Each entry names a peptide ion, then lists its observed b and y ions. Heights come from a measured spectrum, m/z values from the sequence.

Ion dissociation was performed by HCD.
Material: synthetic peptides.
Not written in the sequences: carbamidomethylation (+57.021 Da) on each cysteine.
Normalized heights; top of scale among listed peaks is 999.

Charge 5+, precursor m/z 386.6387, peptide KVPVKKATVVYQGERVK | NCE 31
{147.1128, 272} y1
{201.6448, 20} y3²⁺
{228.1707, 215} b2
{246.1812, 50} y2
{251.1778, 5} b7³⁺
{266.1661, 14} y4²⁺
{293.8276, 48} y7³⁺
{294.6768, 207} y5²⁺
{325.2234, 115} b3
{326.8504, 17} y8³⁺
{358.7061, 231} y6²⁺
{376.2631, 59} b7²⁺
{402.2823, 127} y3
{424.2918, 30} b4
{426.7869, 30} b8²⁺
{440.2378, 810} y7²⁺
{476.3211, 78} b9²⁺
{489.7720, 185} y8²⁺
{525.8553, 16} b10²⁺
{531.3250, 74} y4
{539.3062, 18} y9²⁺
{552.3868, 13} b5
{588.3464, 999} y5
{607.3870, 60} b11²⁺
{716.4050, 365} y6
{879.4683, 93} y7
{978.5367, 8} y8

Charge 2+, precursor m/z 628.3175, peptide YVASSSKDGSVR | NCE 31
{263.1390, 405} b2
{461.7331, 169} y9²⁺
{497.2516, 999} y10²⁺
{546.7858, 351} y11²⁺
{748.3948, 161} y7
{835.4268, 197} y8
{922.4589, 592} y9
{993.4960, 999} y10

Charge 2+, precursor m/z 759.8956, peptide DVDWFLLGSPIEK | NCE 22
{147.1128, 68} y1
{215.1026, 95} b2
{276.1554, 58} y2
{330.1296, 165} b3
{389.2395, 8} y3
{486.2922, 346} y4
{502.2948, 4} y9²⁺
{516.2089, 224} b4
{573.3243, 260} y5
{595.3344, 48} y10²⁺
{630.3457, 999} y6
{652.8479, 20} y11²⁺
{663.2773, 236} b5
{743.4298, 496} y7
{776.3614, 300} b6
{856.5139, 455} y8
{889.4454, 257} b7
{946.4669, 89} b8
{1003.5823, 383} y9
{1033.4989, 105} b9
{1189.6616, 61} y10
{1243.6357, 13} b11
{1304.6885, 87} y11
{1372.6783, 17} b12

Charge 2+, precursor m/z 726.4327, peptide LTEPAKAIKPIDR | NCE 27
{175.1190, 220} y1
{470.8005, 80} y8²⁺
{500.2827, 189} y4
{512.2715, 46} b5
{554.8455, 999} y10²⁺
{619.3668, 117} y11²⁺
{628.3777, 128} y5
{669.8906, 67} y12²⁺
{711.4036, 61} b7
{741.4617, 170} y6
{812.4988, 305} y7
{824.4876, 54} b8
{940.5938, 58} y8
{1108.6837, 192} y10
{1237.7263, 63} y11
{1277.7463, 73} b12

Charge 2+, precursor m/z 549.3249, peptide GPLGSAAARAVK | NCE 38
{147.1128, 101} y1
{155.0815, 955} b2
{246.1812, 26} y2
{268.1656, 116} b3
{317.2183, 22} y3
{325.1870, 73} b4
{343.7190, 8} y7²⁺
{387.2350, 15} y8²⁺
{391.2194, 9} b9²⁺
{412.2191, 19} b5
{415.7458, 55} y9²⁺
{426.7379, 14} b10²⁺
{472.2878, 24} y10²⁺
{473.3195, 32} y4
{476.2722, 5} b11²⁺
{483.2562, 5} b6
{520.8142, 67} y11²⁺
{544.3566, 80} y5
{554.2933, 4} b7
{615.3937, 181} y6
{686.4308, 253} y7
{773.4628, 284} y8
{781.4315, 22} b9
{830.4843, 999} y9
{852.4686, 27} b10
{943.5684, 387} y10
{951.5370, 26} b11

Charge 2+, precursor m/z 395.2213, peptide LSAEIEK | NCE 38
{147.1128, 654} y1
{201.1234, 203} b2
{272.1605, 11} b3
{276.1554, 999} y2
{389.2395, 639} y3
{401.2031, 228} b4
{518.2820, 223} y4
{589.3192, 302} y5
{676.3512, 569} y6

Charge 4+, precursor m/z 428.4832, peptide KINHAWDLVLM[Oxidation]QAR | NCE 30
{175.1190, 218} y1
{242.1863, 11} b2
{246.1561, 231} y2
{247.1477, 42} b4²⁺
{261.1287, 68} y4²⁺
{282.6663, 20} b5²⁺
{317.6707, 110} y5²⁺
{374.2146, 703} y3
{375.7059, 43} b6²⁺
{433.2194, 999} b7²⁺
{489.7614, 945} b8²⁺
{493.2881, 121} b4
{521.2501, 655} y4
{539.2957, 331} b9²⁺
{564.3253, 89} b5
{595.8376, 42} b10²⁺
{634.3341, 313} y5
{733.3846, 18} b12²⁺
{733.4025, 18} y6
{735.3695, 9} y12²⁺
{750.4045, 42} b6
{846.4866, 10} y7
{865.4315, 301} b7
{978.5156, 272} b8
{1077.5840, 86} b9